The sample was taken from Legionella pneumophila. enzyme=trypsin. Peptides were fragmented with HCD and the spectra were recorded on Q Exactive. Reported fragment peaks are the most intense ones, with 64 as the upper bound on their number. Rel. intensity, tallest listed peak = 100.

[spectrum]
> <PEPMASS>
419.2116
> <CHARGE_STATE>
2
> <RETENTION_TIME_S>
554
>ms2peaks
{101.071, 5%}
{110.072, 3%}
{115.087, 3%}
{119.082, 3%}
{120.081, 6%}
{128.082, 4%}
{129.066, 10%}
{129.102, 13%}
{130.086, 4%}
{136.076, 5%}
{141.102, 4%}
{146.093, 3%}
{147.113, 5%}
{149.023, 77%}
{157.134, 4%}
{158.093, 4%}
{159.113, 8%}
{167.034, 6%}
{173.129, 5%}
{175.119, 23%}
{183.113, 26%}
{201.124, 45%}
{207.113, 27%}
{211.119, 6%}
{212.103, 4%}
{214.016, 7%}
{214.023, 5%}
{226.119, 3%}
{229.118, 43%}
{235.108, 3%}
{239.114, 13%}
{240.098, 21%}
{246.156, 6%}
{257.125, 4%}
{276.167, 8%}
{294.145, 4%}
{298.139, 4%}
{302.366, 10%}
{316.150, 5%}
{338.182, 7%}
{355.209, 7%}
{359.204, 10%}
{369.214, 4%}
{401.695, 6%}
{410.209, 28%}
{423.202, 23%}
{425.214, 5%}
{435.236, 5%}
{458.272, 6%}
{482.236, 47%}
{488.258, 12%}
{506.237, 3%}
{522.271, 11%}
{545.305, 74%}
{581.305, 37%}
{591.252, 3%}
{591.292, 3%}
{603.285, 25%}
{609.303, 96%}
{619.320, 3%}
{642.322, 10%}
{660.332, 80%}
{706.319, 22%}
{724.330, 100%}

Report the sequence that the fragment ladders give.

The precursor ion (m/z 419.2116, charge 2+) has a neutral mass of 836.409 Da.

From a start of water plus a proton (19.018), the y ions read from the C-terminal end:
y1 175.119: +156.101 = R
y2 276.167: +101.048 = T
y3 423.202: +147.035 = M(+15.99)
y4 522.271: +99.069 = V
y5 609.303: +87.032 = S
y6 724.330: +115.027 = D
Whole peptide (MH+) minus the last y ion: 113.09 = L/I

Reading the b ions from the N-terminus, with a proton (1.007) as the start:
b2 229.118: +228.111 = perhaps D + L/I, or E + V, or M + P (order unknown)
b3 316.150: +87.032 = S

The spectrum is assigned to IDSVM[Oxidation]TR, calculated mass 836.406 Da. The masses do not tell L from I, so that choice is not read from the ladders.

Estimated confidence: 99%
Ions assigned:
ion	m/z
y1-NH3	158.093
y1	175.119
a2	201.124
b2	229.118
y2	276.167
b3-H2O	298.139
b3	316.150
y3-CH4SO	359.204
prec-H2O^2	410.209
y3	423.202
y4-CH4SO	458.272
y4	522.271
y5-CH4SO	545.305
y5-H2O	591.292
y5	609.303
y6-CH4SO	660.332
y6-H2O	706.319
y6	724.330